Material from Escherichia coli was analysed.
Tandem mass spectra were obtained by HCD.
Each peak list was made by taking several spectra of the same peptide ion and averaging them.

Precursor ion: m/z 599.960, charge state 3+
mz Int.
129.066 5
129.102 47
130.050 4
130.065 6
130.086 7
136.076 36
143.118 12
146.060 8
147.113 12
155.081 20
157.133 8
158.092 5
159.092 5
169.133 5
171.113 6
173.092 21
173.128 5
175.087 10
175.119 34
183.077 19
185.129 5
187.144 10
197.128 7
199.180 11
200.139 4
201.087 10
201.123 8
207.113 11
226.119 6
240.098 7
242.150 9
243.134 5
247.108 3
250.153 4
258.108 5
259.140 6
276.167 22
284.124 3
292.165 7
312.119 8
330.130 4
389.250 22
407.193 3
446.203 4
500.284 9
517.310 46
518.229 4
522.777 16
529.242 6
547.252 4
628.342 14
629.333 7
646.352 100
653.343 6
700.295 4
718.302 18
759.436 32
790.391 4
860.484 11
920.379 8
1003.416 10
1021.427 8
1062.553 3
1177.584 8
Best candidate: EAEYKDW[+15.9949]TIEQITR
ID confidence: very high
Elemental formula: C79H120N20O28 | Theoretical neutral mass: 1796.8581 Da | Backbone bonds with an ion: 12 of 13 | Organism: Escherichia coli | Residues whose order the peaks leave open: E1-A2
Fragment annotation: 136.076 [Imm-Y], 158.092 [y1-NH3+], 159.092 [Imm-W], 173.092 [a2+], 175.119 [y1+], 183.077 [b2-H2O+], 201.087 [b2+], 240.098 [int. EQ-H2O], 242.150 [int. QI], 243.134 [int. IE], 250.153 [y4-H2O++], 258.108 [int. EQ], 259.140 [y2-NH3+], 276.167 [y2+], 292.165 [int. YK], 312.119 [b3-H2O+], 330.130 [b3+], 389.250 [y3+], 407.193 [int. YKD], 446.203 [int. KDW[+15.9949]], 500.284 [y4-NH3+], 517.310 [y4+], 522.777 [y8-H2O++], 547.252 [int. KDW[+15.9949]T], 628.342 [y5-H2O+], 646.352 [y5+], 653.343 [y10++], 718.302 [b6-H2O+], 759.436 [y6+], 790.391 [y12-H2O++], 860.484 [y7+], 920.379 [b7-H2O+], 1021.427 [b8-H2O+], 1062.553 [y8+], 1177.584 [y9+]